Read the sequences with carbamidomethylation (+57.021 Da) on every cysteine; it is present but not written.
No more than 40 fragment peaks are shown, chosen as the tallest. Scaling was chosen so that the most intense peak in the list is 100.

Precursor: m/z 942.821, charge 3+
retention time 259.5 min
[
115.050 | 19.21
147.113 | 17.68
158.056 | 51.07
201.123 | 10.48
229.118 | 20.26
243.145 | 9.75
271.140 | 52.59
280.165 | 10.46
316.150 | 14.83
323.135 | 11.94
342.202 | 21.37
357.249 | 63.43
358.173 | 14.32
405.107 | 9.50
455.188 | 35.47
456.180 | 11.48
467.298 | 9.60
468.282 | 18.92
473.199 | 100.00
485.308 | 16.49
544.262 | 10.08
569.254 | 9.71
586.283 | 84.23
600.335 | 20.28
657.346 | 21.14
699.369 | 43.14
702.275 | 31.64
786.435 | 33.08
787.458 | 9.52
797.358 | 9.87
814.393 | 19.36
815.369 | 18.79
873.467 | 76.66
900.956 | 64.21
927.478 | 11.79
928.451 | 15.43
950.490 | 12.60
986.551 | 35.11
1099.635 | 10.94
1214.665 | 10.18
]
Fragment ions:
ion	m/z
b4	473.199
b5	586.283
y8	873.467
y16++	900.956
y3	357.249
b2	271.140
b1	158.056
b6	699.369
b4-H2O	455.188
y9	986.551
y7	786.435
int(PSLCED)	702.275
int(DLI)	342.202
y5	600.335
int(DL)	229.118
b7	814.393
y4-NH3	468.282
y1	147.113
y4	485.308
int(LSD)	316.150
b3	358.173
y17++	950.490
b8	927.478
y10	1099.635
int(LS)	201.123
y11	1214.665
a2	243.145
b5-NH3	569.254
y4-H2O	467.298
int(CED)	405.107
Top hit: [Carbamyl]-NLSDLIDLVPSLCEDLLSSVDQPLK (confidence 0.99)
Modifications: carbamylation on the N-terminus
Monoisotopic mass: 2825.4368 Da
Bond coverage: 18 of 24
Species: Homo sapiens
Precursor neutral mass: 2825.441 Da
Order not shown by the fragments: P10-E14, S19-V20, P23-L24

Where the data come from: Species sampled: Homo sapiens. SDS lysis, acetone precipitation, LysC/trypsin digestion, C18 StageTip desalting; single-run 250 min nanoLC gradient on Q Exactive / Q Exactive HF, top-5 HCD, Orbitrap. Digested with trypsin. Dissociation method: HCD.